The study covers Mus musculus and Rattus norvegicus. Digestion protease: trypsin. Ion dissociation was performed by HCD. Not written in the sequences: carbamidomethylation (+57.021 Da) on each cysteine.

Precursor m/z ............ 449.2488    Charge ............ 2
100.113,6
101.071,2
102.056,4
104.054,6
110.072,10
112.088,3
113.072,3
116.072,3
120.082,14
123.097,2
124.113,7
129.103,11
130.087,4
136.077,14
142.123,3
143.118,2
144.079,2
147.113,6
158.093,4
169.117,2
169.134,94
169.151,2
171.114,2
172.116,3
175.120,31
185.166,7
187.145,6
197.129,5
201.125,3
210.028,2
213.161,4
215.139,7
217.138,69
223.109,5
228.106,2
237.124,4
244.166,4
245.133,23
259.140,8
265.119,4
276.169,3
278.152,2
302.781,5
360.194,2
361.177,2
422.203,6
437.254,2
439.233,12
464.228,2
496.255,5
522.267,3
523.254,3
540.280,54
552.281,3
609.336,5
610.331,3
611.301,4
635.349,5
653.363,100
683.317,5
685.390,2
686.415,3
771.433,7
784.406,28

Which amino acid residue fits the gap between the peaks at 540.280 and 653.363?
For a gap of 113.083, the match is leucine or isoleucine (L/I), with residue mass 113.084.

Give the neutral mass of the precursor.
First m/z − 1.00728, then × 2: 896.483 Da.

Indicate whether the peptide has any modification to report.
The answer is no.

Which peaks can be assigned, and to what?
- y1 +R, 175.120
- y2 +T, 276.169
- y3 +Y, 439.233
- y4 +T, 540.280
- y5 +I, 653.363
- y6 +M, 784.406
- b2 +LM, 245.133
- y1-NH3, 158.093
- y2-NH3, 259.140
- y3-NH3, 422.203
- y4-H2O, 522.267
- y4-NH3, 523.254
- y5-H2O, 635.349
- a2, 217.138
- internal IT-CO, 187.145
- internal IT-H2O, 197.129
- internal IT, 215.139
- internal TY-CO, 237.124
- internal TY, 265.119
- imm M, 104.054
- imm R-NH3, 112.088
- imm Y, 136.077

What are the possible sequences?
LMITYTR [99%]